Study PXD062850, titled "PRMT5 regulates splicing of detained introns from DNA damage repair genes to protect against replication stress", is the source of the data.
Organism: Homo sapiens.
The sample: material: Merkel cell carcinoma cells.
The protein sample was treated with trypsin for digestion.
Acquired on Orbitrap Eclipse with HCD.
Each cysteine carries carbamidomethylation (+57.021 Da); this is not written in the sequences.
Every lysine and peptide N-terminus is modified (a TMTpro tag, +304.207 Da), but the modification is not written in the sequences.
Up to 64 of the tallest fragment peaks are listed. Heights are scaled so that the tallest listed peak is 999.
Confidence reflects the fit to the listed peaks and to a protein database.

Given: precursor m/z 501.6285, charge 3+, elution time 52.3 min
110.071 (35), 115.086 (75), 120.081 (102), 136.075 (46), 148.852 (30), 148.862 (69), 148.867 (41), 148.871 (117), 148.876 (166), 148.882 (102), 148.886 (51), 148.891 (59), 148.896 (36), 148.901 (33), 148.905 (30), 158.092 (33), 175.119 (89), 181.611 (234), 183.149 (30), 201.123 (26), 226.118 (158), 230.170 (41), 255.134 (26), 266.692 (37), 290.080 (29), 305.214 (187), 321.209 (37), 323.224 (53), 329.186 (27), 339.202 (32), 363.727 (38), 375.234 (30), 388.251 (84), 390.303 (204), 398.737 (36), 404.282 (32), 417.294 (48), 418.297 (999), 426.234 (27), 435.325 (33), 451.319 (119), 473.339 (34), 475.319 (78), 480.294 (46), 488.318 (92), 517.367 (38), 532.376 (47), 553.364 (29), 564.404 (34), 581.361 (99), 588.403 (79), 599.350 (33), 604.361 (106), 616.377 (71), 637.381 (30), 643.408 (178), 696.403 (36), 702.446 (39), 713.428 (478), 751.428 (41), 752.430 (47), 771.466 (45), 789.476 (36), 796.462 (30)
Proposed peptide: LPQM(ox)PQLSIR - firm
Mods: oxidation on M4
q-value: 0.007
Precursor neutral mass: 1501.864 Da
Fragment annotation: 175.119 is y1 +R; 375.234 is y3 +SI; 488.318 is y4 +L; 616.377 is y5 +Q; 713.428 is y6 +P; 418.297 is b1 +L; 643.408 is b3 +PQ; 158.092 is y1-17; 599.350 is y5-17; 696.403 is y6-17; 796.462 is y7-64; 390.303 is a1; 480.294 is precursor-64^3; 201.123 is int LS; 226.118 is int PQ; 339.202 is int PQL; 426.234 is int PQLS; 305.214 is whole tag